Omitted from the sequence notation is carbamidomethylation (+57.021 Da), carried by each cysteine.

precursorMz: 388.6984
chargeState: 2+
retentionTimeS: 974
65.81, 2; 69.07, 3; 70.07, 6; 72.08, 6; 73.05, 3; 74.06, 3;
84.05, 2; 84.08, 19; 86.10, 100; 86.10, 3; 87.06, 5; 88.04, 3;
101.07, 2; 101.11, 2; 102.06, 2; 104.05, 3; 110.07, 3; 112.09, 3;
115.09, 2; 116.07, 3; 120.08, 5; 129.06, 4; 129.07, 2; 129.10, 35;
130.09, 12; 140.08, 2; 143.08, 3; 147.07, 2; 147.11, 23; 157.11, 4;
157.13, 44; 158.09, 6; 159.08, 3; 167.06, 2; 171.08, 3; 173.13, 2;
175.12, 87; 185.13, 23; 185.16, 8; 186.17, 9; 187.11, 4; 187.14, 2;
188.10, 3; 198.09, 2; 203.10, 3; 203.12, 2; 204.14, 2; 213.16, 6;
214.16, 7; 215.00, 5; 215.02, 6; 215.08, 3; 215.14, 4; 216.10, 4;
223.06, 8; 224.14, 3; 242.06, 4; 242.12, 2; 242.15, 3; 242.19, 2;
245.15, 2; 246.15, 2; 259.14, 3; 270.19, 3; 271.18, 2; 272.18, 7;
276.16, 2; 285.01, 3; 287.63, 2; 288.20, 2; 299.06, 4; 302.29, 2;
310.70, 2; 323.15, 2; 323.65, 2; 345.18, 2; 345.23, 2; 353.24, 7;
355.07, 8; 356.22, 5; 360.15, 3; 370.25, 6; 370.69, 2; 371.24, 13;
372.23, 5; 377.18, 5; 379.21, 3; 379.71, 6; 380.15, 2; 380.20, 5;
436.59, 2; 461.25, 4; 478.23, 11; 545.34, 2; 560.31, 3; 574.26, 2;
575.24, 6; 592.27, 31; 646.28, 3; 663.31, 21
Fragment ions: imm. T 74.06; imm. L/I 86.10; imm. N 87.06; imm. D 88.04; imm. R-NH3 112.09; y(1)-H2O 157.11; a(2) 157.13; y(1)-NH3 158.09; y(1) 175.12; b(2) 185.13; NT-CO internal 188.10; NT-H2O internal 198.09; NT internal 216.10; a(3) 271.18; y(5)-H2O++ 287.63; y(6)-H2O++ 323.15; y(6)-NH3++ 323.65; y(3)-NH3 360.15; y(3) 377.18; y(4) 478.23; y(5)-H2O 574.26; y(5)-NH3 575.24; y(5) 592.27; y(6)-NH3 646.28; y(6) 663.31
Top hit: IANTSDR
Probability correct: 0.95
Close rivals: none
Molecular formula: C30H53N11O13 | Monoisotopic mass: 775.3824 Da | Mass error: -0.2 ppm | Matched intensity: 52% | Cleavages seen: 5 of 6 | Protein: K Homology domain-containing protein (Esi_0037_0044, D8LLL1) | Position in protein: 456-462 | Precursor neutral mass: 775.382 Da | Order taken from the database: S5-D6

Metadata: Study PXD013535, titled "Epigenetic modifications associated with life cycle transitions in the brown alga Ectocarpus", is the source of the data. Species of origin: Ectocarpus siliculosus. Conditions of this sample: strain: Ec32; material: histones from isolated nuclei; extract: acid-extracted histones, SDS-PAGE gel band, protease digest. enzyme=trypsin. Note that the data were acquired on Q Exactive HF-X with HCD fragmentation.